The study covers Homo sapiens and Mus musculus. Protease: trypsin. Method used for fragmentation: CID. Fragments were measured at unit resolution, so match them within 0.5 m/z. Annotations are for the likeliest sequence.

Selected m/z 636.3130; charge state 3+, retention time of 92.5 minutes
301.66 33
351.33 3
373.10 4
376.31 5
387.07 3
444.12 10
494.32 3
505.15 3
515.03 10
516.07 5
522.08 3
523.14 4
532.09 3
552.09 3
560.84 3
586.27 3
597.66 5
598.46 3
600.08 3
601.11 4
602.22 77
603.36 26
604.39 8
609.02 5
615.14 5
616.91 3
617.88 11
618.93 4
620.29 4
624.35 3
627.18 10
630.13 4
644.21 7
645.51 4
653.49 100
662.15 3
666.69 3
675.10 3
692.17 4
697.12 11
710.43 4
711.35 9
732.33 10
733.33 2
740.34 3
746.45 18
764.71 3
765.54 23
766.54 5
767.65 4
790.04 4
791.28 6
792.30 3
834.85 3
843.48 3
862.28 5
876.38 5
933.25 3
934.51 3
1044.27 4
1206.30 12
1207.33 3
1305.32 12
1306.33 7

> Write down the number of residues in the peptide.
Residues: 16.

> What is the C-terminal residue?
Lysine, i.e. K.

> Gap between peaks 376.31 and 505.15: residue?
Gap of 128.84 observed, consistent with residue mass 129.04 for glutamate (E).

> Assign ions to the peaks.
y3²⁺ or b3 301.66, b4 373.10, y1 376.31, b5 444.12, y2 505.15, b6 515.03, b11²⁺ 522.08, y3 602.22, y3 iso1 603.36, b13²⁺ 653.49, y10²⁺ 697.12, y11²⁺ 732.33, b12 1206.30, b12 iso1 1207.33, b13 1305.32, b13 iso1 1306.33

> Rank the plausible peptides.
{"[Acetyl]-SGDAAAEQAAEYVPEK[TMT6plex]": "confident"}

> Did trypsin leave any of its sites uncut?
Count: 0.